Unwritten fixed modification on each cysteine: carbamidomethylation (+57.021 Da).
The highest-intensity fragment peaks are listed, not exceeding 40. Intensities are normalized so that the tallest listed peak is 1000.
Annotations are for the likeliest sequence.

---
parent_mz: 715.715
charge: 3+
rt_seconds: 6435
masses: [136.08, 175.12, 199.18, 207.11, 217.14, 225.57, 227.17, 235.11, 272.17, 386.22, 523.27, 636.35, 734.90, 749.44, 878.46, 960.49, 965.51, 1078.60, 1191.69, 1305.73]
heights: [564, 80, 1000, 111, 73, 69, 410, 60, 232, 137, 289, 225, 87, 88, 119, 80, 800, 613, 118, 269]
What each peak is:
- y1, 175.12
- y2, 272.17
- y3, 386.22
- y4, 523.27
- y5, 636.35
- y6, 749.44
- y8, 965.51
- y9, 1078.60
- y10, 1191.69
- y11, 1305.73
- y12^2, 734.90
- y15^2, 878.46
- b2, 227.17
- a2, 199.18
- internal YA-CO, 207.11
- internal YA, 235.11
- imm. Y, 136.08
Interpretation: ILYADTYNLISELIHNPR
Certainty: 0.99
Mods: none | Molecular formula: C98H153N25O29 | Explained intensity: 96% | Precursor neutral mass: 2144.123 Da

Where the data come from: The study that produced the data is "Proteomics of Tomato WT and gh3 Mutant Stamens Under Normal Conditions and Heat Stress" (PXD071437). Material from Solanum lycopersicum was analysed. Conditions of this sample: strain: Micro-Tom; material: stamens from 10 mm floral buds. Enzyme used for proteolysis: trypsin. The measurements were made on Q Exactive.